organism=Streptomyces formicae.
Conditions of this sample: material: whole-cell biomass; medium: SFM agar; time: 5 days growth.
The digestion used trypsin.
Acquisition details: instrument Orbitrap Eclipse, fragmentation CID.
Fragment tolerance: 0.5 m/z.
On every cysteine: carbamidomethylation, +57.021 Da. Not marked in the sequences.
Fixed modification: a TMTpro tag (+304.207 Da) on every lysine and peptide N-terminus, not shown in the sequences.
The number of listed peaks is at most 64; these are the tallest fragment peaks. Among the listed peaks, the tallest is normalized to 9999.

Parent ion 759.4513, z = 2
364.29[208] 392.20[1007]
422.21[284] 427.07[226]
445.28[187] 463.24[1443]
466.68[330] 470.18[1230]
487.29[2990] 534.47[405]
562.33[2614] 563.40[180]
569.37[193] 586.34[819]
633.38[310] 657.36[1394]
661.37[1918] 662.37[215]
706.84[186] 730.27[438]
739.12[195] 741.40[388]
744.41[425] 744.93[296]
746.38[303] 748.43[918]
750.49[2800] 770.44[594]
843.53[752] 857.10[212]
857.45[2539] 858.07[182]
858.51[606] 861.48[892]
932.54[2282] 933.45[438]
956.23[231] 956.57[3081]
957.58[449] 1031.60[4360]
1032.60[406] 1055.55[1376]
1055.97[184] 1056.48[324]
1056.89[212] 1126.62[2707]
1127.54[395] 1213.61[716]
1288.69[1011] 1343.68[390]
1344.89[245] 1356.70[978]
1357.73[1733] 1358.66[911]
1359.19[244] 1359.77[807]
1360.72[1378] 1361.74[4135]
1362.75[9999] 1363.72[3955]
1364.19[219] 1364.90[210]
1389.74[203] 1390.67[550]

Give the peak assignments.
1031.60 b(8) | 956.57 y(10) | 487.29 y(5) | 750.49 p-H2O++ | 1126.62 y(12) | 562.33 b(3) | 857.45 y(9) | 932.54 b(7) | 661.37 b(4) | 463.24 b(2) | 657.36 y(7) | 1055.55 y(11) | 470.18 y(5)-NH3 | 392.20 b(1) | 748.43 b(5) | 861.48 b(6) | 586.34 y(6) | 843.53 b(6)-H2O | 770.44 y(8) | 957.58 y(10) M+1 | 933.45 b(7) M+1 | 730.27 b(5)-H2O | 1032.60 b(8) M+1 | 534.47 a(3) | 1127.54 y(12) M+1 | 1343.68 b(12) | 633.38 a(4) | 662.37 b(4) M+1 | 364.29 a(1) | 445.28 b(2)-H2O | 563.40 b(3) M+1

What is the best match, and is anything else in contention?
#1 SAVVSLAVPSGAR [99%]

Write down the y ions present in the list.
y5, y6, y7, y8, y9, y10, y11 and y12.